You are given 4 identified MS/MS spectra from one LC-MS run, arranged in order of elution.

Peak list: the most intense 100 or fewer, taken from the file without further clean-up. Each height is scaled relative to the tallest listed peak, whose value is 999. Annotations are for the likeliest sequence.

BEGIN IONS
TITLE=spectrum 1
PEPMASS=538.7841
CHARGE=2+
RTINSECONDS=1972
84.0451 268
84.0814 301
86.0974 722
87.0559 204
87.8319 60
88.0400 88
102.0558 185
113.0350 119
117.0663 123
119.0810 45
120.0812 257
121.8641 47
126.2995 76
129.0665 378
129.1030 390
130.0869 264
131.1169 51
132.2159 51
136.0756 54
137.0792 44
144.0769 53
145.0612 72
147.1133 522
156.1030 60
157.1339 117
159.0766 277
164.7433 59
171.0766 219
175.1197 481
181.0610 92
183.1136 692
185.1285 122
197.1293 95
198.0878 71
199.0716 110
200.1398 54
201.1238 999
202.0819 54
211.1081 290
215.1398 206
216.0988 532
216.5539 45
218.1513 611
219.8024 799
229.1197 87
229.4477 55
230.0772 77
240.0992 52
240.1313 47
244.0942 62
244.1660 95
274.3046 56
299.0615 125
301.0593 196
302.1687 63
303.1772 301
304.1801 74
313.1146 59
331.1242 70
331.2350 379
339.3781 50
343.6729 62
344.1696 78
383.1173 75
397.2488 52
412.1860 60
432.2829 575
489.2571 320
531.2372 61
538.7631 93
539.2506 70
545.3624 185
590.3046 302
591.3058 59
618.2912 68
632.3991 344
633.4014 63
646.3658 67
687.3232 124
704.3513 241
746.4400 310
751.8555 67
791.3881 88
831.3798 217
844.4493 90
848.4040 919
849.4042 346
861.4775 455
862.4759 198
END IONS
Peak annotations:
147.11: y1 +K
218.15: y2 +A
331.24: y3 +I
432.28: y4 +T
545.36: y5 +L
632.40: y6 +S
746.44: y7 +N
861.48: y8 +D
216.10: b2 +TN
331.12: b3 +D
129.10: y1-H2O
130.09: y1-NH3
200.14: y2-H2O
201.12: y2-NH3
844.45: y8-NH3
198.09: b2-H2O
199.07: b2-NH3
313.11: b3-H2O
84.08: K-NH3 immonium
86.10: L/I immonium
87.06: N immonium
88.04: D immonium
633.40: y6 isotope
862.48: y8 isotope
Putative peptide: TNDNSLTIAK (confidence 0.99)
Chemical formula: C44H77N13O18 | Mass error: +2.5 ppm | Bond coverage: 8 of 9 | Neutral mass: 1075.554 Da

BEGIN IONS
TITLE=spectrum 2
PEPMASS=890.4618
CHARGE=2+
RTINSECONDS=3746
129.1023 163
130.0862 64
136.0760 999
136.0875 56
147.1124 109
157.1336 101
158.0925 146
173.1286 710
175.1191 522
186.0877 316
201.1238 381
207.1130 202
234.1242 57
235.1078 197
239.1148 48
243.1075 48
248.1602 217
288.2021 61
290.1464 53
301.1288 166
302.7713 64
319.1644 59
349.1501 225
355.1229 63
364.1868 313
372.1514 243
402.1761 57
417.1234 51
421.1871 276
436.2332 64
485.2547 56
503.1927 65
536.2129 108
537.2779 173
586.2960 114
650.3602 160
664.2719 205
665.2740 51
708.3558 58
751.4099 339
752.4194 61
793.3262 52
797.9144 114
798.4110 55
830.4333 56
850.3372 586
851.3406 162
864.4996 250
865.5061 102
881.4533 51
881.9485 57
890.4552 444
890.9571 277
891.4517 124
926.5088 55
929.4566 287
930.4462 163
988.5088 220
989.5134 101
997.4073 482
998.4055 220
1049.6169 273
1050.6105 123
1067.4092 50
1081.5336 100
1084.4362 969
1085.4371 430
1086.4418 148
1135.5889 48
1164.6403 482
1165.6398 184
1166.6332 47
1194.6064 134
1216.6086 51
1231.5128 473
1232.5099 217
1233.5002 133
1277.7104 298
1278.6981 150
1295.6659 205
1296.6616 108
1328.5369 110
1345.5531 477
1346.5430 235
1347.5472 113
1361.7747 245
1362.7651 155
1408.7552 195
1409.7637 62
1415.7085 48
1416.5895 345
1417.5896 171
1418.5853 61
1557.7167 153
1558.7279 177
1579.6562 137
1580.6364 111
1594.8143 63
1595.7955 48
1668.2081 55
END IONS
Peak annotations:
147.11: y1 +K
248.16: y2 +T
1081.53: y9
1194.61: y10 +L
1295.67: y11 +T
1595.80: y13 +YH
485.25: b4
586.30: b5 +T
926.51: b8 +LNL
129.10: y1-H2O
130.09: y1-NH3
1415.71: y12-NH3
157.13: a2
881.45: parent-H2O 2+
890.46: parent 2+
136.08: Y immonium
881.95: parent-H2O 2+ isotope
890.96: parent 2+ isotope
891.45: parent 2+ 2nd isotope
1296.66: y11 isotope
Putative peptide: AIYHTLNLFNMDVTK (confidence 0.99)
Chemical formula: C81H126N20O23S | Mass error: +3.7 ppm | Bond coverage: 7 of 14 | Protein's organism: Drosophila melanogaster | Neutral mass: 1778.909 Da
Probably co-isolated: SIYANFSFGEQDMDR, charge 2, m/z 890.38; its peaks: y1 175.12, b2 201.12, y2 290.15, b3 364.19, y3 421.19, y4 536.21, y5 664.27, y7 850.34, y8 997.41, y9 1084.44, y11 1345.55, y12 1416.59, y13 1579.66

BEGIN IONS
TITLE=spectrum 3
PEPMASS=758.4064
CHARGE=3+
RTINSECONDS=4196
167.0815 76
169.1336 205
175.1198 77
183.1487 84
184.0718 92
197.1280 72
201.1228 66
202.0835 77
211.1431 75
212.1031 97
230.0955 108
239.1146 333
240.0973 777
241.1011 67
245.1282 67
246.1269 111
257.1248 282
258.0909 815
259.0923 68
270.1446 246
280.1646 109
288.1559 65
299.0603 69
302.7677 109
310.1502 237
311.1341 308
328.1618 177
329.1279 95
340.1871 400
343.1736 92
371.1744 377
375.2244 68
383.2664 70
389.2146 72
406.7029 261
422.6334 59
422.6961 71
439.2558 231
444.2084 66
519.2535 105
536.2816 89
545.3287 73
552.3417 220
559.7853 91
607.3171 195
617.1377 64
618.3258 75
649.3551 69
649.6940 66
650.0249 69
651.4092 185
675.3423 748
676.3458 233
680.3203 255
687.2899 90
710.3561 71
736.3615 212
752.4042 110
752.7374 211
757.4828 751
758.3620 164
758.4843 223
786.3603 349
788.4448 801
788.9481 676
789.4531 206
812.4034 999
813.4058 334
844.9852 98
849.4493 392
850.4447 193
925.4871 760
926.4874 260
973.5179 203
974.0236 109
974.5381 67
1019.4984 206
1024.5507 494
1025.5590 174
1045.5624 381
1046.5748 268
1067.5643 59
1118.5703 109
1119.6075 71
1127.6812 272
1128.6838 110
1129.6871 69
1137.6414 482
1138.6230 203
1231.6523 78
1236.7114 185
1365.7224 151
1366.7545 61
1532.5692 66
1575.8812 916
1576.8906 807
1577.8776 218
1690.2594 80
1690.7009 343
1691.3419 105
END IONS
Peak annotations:
175.12: y1 +R
519.25: y4 +SQE
618.33: y5 +V
675.34: y6 +G
812.40: y7 +H
406.70: y7 2+
925.49: y8 +L
1024.55: y9 +V
1137.64: y10 +L
1236.71: y11 +V
1365.72: y12 +E
1575.88: y14 +PL
788.44: y14 2+
844.99: y15 2+ +I
973.52: y17 2+ +PC[+57.0215]
649.36: y17 3+
257.12: b2 +QQ
328.16: b3 +A
1119.61: y10-H2O
239.11: b2-H2O
240.10: b2-NH3
310.15: b3-H2O
311.13: b3-NH3
680.32: b6-H2O
1019.50: b9-H2O
1118.57: b10-H2O
1231.65: b11-H2O
752.40: parent-H2O 3+
752.74: parent-NH3 3+
183.15: internal IP-CO
211.14: internal IP
230.10: internal PC[+57.0215]-CO
258.09: internal PC[+57.0215]
329.13: internal APC[+57.0215]
340.19: internal PLE
371.17: internal PC[+57.0215]I
439.26: internal PLEV
444.21: internal VSQE
552.34: internal PLEVL
651.41: internal PLEVLV
710.36: internal PC[+57.0215]IPLE
241.10: b2-NH3 isotope
259.09: internal PC[+57.0215] isotope
649.69: y17 3+ isotope
650.02: y17 3+ 2nd isotope
676.35: y6 isotope
788.95: y14 2+ isotope
789.45: y14 2+ 2nd isotope
813.41: y7 isotope
926.49: y8 isotope
974.02: y17 2+ isotope
1025.56: y9 isotope
1576.89: y14 isotope
Putative peptide: QQAPC[+57.0215]IPLEVLVLHGVSQER (confidence 0.99)
Chemical formula: C99H165N29O30S | Mass error: -1.1 ppm | Bond coverage: 14 of 19 | Protein's organism: Drosophila melanogaster | Neutral mass: 2272.197 Da

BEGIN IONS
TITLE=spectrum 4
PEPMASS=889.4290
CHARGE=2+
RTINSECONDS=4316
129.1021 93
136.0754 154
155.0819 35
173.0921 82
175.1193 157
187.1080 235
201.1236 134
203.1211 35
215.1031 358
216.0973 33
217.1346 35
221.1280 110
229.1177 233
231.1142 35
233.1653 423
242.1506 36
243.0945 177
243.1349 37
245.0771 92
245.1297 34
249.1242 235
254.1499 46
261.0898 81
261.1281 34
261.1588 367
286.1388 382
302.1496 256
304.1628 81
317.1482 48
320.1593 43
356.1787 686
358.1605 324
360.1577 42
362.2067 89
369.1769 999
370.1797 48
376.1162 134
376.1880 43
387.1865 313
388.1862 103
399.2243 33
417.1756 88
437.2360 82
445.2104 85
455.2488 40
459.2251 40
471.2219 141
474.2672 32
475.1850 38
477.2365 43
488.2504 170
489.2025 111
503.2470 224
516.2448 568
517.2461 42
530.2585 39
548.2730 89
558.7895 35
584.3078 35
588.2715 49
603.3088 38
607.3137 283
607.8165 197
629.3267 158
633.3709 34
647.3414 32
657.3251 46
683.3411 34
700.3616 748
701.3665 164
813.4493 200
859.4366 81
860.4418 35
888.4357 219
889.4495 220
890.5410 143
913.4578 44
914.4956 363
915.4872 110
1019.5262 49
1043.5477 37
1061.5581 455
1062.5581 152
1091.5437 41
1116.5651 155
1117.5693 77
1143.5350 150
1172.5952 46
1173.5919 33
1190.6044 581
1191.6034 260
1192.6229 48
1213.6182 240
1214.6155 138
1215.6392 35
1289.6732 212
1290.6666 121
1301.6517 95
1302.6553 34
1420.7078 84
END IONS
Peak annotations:
175.12: y1 +R
304.16: y2 +E
603.31: y5 +GLE
700.36: y6 +P
813.45: y7 +L
914.50: y8 +T
1061.56: y9 +F
1190.60: y10 +E
1289.67: y11 +V
1420.71: y12 +M
229.12: b2 +LD
358.16: b3 +E
489.20: b4 +M
588.27: b5 +V
683.34: y6-NH3
1043.55: y9-H2O
1172.60: y10-H2O
201.12: a2
360.16: internal EMV
362.21: internal FTL
376.12: internal DEM
376.19: internal VEF
475.19: internal DEMV
477.24: internal VEFT
701.37: y6 isotope
1062.56: y9 isotope
1173.59: y10-H2O isotope
1191.60: y10 isotope
1290.67: y11 isotope
Putative peptide: LDEMVEFTLPGLEER (confidence 0.90)
Chemical formula: C78H124N18O27S | Mass error: -9.5 ppm | Bond coverage: 11 of 14 | Protein's organism: Drosophila melanogaster | Neutral mass: 1776.843 Da

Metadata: The sample originates from Drosophila melanogaster. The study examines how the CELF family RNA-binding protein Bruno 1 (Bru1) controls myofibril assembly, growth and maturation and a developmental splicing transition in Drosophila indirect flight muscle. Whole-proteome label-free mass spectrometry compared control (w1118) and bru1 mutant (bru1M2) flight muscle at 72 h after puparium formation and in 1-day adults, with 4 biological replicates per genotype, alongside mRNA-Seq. The sample: material: flight muscle. Protein cleavage by trypsin. Measured on Q Exactive HF (HCD).